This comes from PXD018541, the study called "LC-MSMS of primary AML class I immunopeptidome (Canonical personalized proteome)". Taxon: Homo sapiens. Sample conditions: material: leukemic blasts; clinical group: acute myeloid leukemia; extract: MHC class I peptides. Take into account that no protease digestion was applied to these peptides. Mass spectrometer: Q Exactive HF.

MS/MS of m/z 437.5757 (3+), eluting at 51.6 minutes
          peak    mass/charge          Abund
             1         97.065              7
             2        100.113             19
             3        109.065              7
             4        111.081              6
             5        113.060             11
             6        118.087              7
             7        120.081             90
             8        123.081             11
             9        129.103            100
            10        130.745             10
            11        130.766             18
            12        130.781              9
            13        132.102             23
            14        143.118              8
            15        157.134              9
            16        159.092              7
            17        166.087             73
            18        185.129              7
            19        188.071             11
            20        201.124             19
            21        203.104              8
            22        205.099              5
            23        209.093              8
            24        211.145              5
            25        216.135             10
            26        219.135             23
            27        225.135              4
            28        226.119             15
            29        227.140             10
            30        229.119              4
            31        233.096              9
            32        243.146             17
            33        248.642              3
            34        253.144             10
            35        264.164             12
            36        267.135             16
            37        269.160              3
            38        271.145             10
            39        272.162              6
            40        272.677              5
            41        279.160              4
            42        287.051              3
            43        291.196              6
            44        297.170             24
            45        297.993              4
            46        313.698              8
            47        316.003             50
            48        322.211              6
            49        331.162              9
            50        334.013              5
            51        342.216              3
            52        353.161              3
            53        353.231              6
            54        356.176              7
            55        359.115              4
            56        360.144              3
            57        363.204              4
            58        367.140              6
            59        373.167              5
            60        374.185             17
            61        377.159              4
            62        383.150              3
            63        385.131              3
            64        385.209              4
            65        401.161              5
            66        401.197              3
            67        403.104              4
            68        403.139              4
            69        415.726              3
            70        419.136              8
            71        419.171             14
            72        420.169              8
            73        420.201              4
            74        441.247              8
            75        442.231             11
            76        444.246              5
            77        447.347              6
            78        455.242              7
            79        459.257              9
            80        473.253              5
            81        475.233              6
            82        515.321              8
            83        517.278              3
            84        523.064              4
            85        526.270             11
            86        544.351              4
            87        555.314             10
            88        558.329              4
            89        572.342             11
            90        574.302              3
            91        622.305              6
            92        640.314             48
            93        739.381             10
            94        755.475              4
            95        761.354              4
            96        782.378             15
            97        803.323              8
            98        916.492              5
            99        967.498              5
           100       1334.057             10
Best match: KSKDIVNKMTF 99%
Chemical formula: C58H99N15O17S
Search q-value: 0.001
From protein: Kinesin-like protein KIF11 (KIF11, P52732)
Protein's organism: Homo sapiens
Measured neutral mass: 1309.705 Da
Residues the ladder does not order: K1-S2, K8-M9
Fragment matches: 166.09 [y1], 267.14 [y2], 526.27 [y4], 640.31 [y5], 739.38 [y6], 967.50 [y8], 216.14 [b2], 459.26 [b4], 572.34 [b5], 622.31 [y5-H2O], 441.25 [b4-H2O], 442.23 [b4-NH3], 555.31 [b5-NH3], 544.35 [a5], 331.16 [SKD internal], 342.22 [VNK internal], 374.19 [NKM internal], 444.25 [SKDI internal], 473.25 [VNKM internal], 475.23 [NKMT internal], 120.08 [imm(F)]